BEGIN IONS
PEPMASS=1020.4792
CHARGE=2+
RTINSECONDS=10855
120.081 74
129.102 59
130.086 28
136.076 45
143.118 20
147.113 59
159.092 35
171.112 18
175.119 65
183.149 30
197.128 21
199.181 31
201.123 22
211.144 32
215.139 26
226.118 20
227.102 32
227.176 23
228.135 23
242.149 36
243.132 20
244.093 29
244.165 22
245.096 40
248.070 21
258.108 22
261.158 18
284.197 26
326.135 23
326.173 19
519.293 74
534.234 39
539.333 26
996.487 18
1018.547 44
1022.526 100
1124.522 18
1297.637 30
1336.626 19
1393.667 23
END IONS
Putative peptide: SC[Carbamidomethyl]IAESPLWYSVIPM[Oxidation]DR (likely, 70%); VAGRLQNC[Carbamidomethyl]C[Carbamidomethyl]RAAANYC[Carbamidomethyl]R (unlikely, 5%); another sequence or form (unlikely, 25%)
The evidence is split between these peptides.
Peaks accounted for under the best match:
175.12: y1
534.23: y4
996.49: y8
248.07: b2
136.08: imm. Y
159.09: imm. W

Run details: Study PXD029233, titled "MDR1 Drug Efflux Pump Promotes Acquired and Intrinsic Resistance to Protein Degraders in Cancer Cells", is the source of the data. The sample material stems from Homo sapiens. Cleavage enzyme: trypsin. Peptides were fragmented with HCD.